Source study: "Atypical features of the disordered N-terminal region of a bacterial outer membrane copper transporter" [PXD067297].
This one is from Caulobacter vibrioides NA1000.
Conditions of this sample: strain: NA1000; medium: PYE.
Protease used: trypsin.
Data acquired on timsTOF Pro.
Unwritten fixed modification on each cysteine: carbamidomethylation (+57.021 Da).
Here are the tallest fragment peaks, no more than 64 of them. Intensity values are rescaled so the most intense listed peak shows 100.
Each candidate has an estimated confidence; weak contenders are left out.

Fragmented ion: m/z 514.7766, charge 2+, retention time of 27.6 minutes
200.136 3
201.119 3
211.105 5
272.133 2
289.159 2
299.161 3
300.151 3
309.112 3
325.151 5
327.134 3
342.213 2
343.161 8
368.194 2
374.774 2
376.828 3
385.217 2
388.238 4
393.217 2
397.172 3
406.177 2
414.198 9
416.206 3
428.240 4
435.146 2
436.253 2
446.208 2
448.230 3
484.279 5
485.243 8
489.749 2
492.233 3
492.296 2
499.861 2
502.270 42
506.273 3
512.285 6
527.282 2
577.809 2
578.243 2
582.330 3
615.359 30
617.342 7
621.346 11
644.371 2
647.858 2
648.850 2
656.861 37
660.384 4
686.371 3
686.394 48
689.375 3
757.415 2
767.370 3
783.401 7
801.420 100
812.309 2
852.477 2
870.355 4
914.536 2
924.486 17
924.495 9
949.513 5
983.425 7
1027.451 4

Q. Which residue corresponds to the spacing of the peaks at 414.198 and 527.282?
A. The residue mass of leucine or isoleucine (L/I) is 113.084, which matches the gap of 113.084.

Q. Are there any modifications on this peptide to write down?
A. None to report.

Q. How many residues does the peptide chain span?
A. A total of 10 residues.

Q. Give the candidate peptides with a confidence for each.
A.
* NLDALNVGGR (confidence 0.99)

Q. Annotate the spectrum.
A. [(801.420, "y8"), (686.394, "y7"), (502.270, "y5"), (615.359, "y6"), (414.198, "b4"), (343.161, "b3"), (485.243, "y5-NH3"), (211.105, "b2-NH3"), (325.151, "b3-H2O"), (397.172, "b4-NH3"), (289.159, "y3"), (527.282, "b5"), (272.133, "y3-NH3")]